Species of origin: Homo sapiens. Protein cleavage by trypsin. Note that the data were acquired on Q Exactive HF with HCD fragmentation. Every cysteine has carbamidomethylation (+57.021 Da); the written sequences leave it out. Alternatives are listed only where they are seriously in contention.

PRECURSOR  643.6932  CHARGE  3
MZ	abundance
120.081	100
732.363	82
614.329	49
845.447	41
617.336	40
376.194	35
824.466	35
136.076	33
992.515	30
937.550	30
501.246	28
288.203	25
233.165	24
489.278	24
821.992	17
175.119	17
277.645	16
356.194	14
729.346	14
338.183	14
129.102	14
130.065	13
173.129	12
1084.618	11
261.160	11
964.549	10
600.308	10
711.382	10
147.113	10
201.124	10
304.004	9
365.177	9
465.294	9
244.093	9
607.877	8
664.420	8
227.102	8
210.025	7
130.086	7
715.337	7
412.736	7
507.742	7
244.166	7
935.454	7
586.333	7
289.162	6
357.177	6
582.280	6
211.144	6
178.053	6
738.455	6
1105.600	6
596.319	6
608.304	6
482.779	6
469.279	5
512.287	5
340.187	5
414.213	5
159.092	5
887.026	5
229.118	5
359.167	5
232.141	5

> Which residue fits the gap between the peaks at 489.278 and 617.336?
The residue matching the gap of 128.058 is glutamine (Q), residue mass 128.059.

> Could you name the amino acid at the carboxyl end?
Arginine, i.e. R.

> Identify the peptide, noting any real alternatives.
TVHYLPILFIDQLSNR (confidence 99%)

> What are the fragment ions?
120.081 is immonium F; 136.076 is immonium Y; 173.129 is a2; 175.119 is y1; 201.124 is b2; 211.144 is internal LP; 229.118 is internal ID; 233.165 is internal LF-CO; 244.093 is internal DQ; 261.160 is internal LF; 289.162 is y2; 338.183 is b3; 356.194 is b6^2+; 357.177 is internal IDQ; 359.167 is y3-NH3; 376.194 is y3; 412.736 is b7^2+; 414.213 is internal HYL; 469.279 is b8^2+; 489.278 is y4; 501.246 is b4; 586.333 is a5; 596.319 is b5-H2O; 600.308 is y5-NH3; 614.329 is b5; 617.336 is y5; 711.382 is b6; 715.337 is y6-NH3; 732.363 is y6; 824.466 is b7; 845.447 is y7; 937.550 is b8; 992.515 is y8; 1084.618 is b9; 1105.600 is y9

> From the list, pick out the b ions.
b2, b3, b4, b5, b6, b7, b8 and b9.

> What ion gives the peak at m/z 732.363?
Peak m/z 732.363 -> y6: the last 6 residues (DQLSNR), charge 1+.

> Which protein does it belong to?
Lipid scramblase CLPTM1L (CLPTM1L, Q96KA5), residues 206 to 221.